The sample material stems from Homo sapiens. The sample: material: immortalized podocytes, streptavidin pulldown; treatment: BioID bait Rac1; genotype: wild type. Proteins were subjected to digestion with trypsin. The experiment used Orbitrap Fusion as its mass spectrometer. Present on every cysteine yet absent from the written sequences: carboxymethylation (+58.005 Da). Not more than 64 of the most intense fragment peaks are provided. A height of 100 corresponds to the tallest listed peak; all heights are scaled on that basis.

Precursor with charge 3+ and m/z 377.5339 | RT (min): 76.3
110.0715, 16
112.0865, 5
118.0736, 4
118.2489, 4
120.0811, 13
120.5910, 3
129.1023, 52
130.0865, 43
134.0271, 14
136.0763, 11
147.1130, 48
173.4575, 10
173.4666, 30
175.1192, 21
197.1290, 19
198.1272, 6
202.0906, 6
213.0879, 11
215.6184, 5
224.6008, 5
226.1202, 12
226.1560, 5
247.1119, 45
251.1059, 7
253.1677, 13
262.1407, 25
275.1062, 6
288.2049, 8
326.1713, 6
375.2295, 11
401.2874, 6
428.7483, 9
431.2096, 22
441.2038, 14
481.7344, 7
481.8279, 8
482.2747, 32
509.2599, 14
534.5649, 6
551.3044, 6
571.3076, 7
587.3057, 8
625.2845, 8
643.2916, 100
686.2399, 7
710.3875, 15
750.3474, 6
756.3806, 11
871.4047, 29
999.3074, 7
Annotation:
m/z 147.1130: y(1)
m/z 262.1407: y(2)
m/z 375.2295: y(3)
m/z 587.3057: y(5)
m/z 428.7483: y(7)^2+
m/z 509.2599: y(8)^2+
m/z 275.1062: b(2)
m/z 756.3806: b(6)
m/z 129.1023: y(1)-18
m/z 130.0865: y(1)-17
m/z 247.1119: a(2)
m/z 326.1713: internal PDI
m/z 431.2096: internal CLR
m/z 482.2747: internal LRPD
m/z 112.0865: immonium R-17
ID: LCLRPDIDK, 99%
Formula: C48H83N13O16S | Monoisotopic mass: 1129.5801 Da | Error: -0.2 ppm | Explained intensity: 43% | Bond coverage: 6 of 8 | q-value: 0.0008 | Precursor neutral mass: 1129.580 Da | Residues the ladder does not order: L3-R4, P5-D6